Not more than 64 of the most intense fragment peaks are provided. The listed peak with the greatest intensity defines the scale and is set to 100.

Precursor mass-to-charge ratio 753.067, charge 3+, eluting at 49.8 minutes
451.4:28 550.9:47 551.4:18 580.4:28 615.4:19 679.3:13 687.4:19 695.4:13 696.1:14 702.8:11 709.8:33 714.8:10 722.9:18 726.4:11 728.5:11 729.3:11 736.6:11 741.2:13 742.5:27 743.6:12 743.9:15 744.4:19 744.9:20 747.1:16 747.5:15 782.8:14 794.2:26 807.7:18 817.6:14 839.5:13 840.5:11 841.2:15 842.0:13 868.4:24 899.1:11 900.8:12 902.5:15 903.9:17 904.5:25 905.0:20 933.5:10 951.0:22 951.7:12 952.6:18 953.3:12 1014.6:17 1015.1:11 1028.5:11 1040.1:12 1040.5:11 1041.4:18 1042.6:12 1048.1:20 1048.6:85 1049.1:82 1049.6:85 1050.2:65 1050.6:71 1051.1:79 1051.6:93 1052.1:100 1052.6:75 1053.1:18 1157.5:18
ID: (+304.21)-SK(+304.21)FEEC(+57.02)C(+57.02)QEK(+304.21), probability 65%; something unlisted, probability 35%
Fragment matches:
| m/z | ion |
|---|---|
| 451.4 | y_1 |
| 550.9 | b_4^2 |
| 580.4 | y_2 |
| 615.4 | b_5^2 |
| 695.4 | b_6^2 |
| 839.5 | b_8^2 |
| 868.4 | y_4 |
| 903.9 | b_9^2 |
| 933.5 | y_9^2 |
| 1028.5 | y_5 |
| 1157.5 | y_6 |

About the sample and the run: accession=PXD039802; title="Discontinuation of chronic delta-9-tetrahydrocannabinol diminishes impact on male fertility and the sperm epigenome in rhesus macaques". The sample was taken from Macaca mulatta. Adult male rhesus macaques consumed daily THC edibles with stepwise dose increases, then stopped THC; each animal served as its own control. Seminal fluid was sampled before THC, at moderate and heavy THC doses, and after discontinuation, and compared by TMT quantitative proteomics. Conditions of this sample: run type: fraction series; material: seminal fluid; mixed conditions: pre-THC, moderate THC, heavy THC and post-discontinuation samples plus pooled reference. Digestion: trypsin. The mass spectrometer used for acquisition was Orbitrap Fusion. Fragment masses are of low resolution, good to about 0.5 m/z.